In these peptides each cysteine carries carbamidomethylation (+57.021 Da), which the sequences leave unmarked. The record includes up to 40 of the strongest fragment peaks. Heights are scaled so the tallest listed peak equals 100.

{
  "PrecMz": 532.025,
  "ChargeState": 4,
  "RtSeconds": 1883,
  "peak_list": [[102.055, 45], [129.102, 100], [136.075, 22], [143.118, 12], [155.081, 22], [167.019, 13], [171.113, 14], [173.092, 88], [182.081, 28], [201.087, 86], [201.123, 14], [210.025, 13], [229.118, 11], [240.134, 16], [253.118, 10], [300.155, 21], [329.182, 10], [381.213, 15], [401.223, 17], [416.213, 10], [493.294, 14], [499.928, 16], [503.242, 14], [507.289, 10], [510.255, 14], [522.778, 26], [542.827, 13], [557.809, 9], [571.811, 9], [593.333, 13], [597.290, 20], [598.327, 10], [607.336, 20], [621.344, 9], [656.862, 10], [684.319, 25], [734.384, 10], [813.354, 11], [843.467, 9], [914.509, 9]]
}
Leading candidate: AEVATGEKRATVVESSEKAY
Match confidence: 99%
Close rivals: none in contention
Theoretical neutral mass: 2124.0699 Da
Matched intensity: 57%
Backbone bonds with an ion: 9 of 19
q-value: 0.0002
From protein: 14-3-3 protein gamma (YWHAG, P61981)
Ions assigned: 182.081 is y1 | 253.118 is y2 | 381.213 is y3 | 510.255 is y4 | 597.290 is y5 | 684.319 is y6 | 813.354 is y7 | 201.087 is b2 | 300.155 is b3 | 656.862 is b13++ | 598.327 is b12-H2O++ | 173.092 is a2 | 143.118 is internal VA-CO | 171.113 is internal VA | 201.123 is internal TV | 229.118 is internal EV | 329.182 is internal EKA | 416.213 is internal TGEK | 102.055 is imm. E | 136.075 is imm. Y

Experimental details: Source species: Homo sapiens. Sample conditions: material: prefrontal cortex, sarkosyl-insoluble filament extract; clinical group: FTLD-TDP type C; extract: sarkosyl-insoluble, chymotrypsin digest; fraction: 1. Proteins were digested with chymotrypsin. Instrument: Q Exactive Plus, HCD.